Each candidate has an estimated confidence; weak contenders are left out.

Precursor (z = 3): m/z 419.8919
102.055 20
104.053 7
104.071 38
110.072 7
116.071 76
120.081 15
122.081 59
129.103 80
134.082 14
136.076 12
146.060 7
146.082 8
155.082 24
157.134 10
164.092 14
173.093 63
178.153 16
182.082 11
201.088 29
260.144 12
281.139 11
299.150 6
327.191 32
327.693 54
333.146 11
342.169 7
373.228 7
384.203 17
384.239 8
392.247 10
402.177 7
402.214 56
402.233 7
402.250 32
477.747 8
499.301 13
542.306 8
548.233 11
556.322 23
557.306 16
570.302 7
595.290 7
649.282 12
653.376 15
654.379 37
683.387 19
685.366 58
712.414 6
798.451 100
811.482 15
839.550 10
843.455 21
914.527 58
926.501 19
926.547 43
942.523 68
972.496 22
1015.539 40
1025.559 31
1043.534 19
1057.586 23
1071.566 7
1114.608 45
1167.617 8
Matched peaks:
116.07 → y1 +P
557.31 → y5
685.37 → y6 +Q
798.45 → y7 +I
926.55 → y8 +K
1057.59 → y9 +M
201.09 → b2 +AE
972.50 → b8
1043.53 → b9 +A
477.75 → b8-H2O++
173.09 → a2
1015.54 → a9
373.23 → internal MKI
102.06 → immonium E
104.05 → immonium M
Rank 1: AEMKIQDRAVP - 99%
Molecular formula: C53H92N16O17S
Matched intensity: 34%
Protein: Delta(14)-sterol reductase LBR (LBR, Q14739)
Position in protein: 406-416
Taxon: Homo sapiens
Order taken from the database: A1-E2, D7-R8

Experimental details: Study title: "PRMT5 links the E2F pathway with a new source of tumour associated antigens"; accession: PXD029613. Source species: Homo sapiens. The sample: strain: HCT116; material: colon cancer cells. Prep note: protease digestion skipped. Analysis was carried out on Orbitrap Fusion Lumos.